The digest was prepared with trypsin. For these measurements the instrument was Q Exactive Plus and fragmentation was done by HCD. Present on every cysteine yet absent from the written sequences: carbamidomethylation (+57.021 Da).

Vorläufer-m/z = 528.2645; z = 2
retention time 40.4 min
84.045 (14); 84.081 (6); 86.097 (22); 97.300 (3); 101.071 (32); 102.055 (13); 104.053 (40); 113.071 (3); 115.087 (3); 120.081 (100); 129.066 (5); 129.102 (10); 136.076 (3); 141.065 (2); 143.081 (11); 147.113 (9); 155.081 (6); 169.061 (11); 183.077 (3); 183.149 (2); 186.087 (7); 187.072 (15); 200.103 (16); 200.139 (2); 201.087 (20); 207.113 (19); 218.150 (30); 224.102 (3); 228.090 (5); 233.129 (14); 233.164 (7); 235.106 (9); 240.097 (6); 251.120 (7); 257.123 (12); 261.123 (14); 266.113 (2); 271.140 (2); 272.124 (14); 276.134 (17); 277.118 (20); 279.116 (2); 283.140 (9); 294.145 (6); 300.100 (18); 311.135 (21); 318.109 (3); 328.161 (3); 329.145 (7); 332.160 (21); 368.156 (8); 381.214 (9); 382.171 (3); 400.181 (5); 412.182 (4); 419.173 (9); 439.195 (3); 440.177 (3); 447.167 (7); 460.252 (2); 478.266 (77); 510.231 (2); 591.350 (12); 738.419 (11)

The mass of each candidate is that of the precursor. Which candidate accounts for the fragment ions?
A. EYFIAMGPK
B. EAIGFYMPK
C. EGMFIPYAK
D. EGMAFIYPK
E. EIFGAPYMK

Pick C, EGMFIPYAK. The matched b and y ions number 2 for A, 2 for B, 8 for C, 4 for D and 1 for E.

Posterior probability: 99%
Annotated peaks: 84.045 imm. E-H2O | 84.081 imm. K-NH3 | 86.097 imm. L/I | 102.055 a1 | 104.053 imm. M | 120.081 imm. F | 129.102 y1-H2O | 136.076 imm. Y | 147.113 y1 | 169.061 b2-H2O | 187.072 b2 | 200.139 y2-H2O | 207.113 int. YA-CO | 218.150 y2 | 233.129 int. PY-CO | 235.106 int. YA | 251.120 int. MF-CO | 261.123 int. PY | 279.116 int. MF | 300.100 b3-H2O | 318.109 b3 | 332.160 int. PYA | 381.214 y3 | 447.167 b4-H2O | 460.252 y4-H2O | 478.266 y4 | 591.350 y5 | 738.419 y6